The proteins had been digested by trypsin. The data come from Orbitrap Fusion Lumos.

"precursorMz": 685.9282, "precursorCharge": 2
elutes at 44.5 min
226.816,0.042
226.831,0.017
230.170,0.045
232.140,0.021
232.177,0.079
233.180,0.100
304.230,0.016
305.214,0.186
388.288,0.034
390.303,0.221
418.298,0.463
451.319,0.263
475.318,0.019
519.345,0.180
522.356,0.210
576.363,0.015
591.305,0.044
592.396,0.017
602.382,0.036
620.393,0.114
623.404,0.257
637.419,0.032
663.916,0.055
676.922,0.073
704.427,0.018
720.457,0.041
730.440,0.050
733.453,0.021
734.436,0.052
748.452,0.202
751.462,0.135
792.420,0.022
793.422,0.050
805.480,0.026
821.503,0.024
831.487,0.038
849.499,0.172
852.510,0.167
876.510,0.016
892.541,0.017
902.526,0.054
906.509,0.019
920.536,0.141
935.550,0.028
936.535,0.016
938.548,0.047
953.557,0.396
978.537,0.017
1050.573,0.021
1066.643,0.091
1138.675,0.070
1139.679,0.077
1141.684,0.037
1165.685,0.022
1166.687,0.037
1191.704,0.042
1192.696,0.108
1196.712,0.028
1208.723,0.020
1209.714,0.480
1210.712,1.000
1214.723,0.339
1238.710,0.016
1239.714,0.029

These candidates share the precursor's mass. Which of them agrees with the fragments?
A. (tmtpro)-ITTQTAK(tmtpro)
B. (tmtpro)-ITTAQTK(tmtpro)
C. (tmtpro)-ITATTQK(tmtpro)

Candidate A: (tmtpro)-ITTQTAK(tmtpro).

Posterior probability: 0.99
Ion assignments: b1 418.30 | y6 953.56 | y1 451.32 | y3 623.40 | a1 390.30 | y2 522.36 | b4 748.45 | whole tag 305.21 | b2 519.35 | b5 849.50 | y5 852.51 | b6 920.54 | y4 751.46 | b3 620.39 | parent-H2O++ 676.92 | b6-H2O 902.53 | y4-NH3 734.44 | b4-H2O 730.44 | a4 720.46 | b5-H2O 831.49 | b3-H2O 602.38 | y6-H2O 935.55 | a5 821.50 | y4-H2O 733.45 | a3 592.40 | a6 892.54 | y6-NH3 936.54